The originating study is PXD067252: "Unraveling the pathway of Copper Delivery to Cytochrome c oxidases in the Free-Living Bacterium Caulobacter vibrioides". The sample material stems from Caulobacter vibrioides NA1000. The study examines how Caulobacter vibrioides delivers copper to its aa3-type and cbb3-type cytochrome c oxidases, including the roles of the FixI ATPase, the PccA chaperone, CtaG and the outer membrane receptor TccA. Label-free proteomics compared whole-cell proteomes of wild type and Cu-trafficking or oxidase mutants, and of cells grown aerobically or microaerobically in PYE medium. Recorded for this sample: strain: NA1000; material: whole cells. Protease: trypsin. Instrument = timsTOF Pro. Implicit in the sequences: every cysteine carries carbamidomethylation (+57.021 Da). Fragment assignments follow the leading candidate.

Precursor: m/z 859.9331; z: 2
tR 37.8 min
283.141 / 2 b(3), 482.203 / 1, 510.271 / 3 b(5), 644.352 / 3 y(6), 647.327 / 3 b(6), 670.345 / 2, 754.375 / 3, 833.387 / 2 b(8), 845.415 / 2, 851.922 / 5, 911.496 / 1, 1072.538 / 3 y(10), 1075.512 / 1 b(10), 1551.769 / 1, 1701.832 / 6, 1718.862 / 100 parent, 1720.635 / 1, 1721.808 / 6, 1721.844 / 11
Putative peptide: PANINHGELEPMAIGR
Assignment confidence: 90%
Also possible: none
Monoisotopic mass: 1717.8570 Da | Explained intensity: 75% | Protein match: Phosphomethylpyrimidine synthase (thiC, B8GX84) | Cleavage: one end was not made by the enzyme | Stretches of unproven order: P1-N3, I4-N5, G7-E8, L9-E10, P11-R16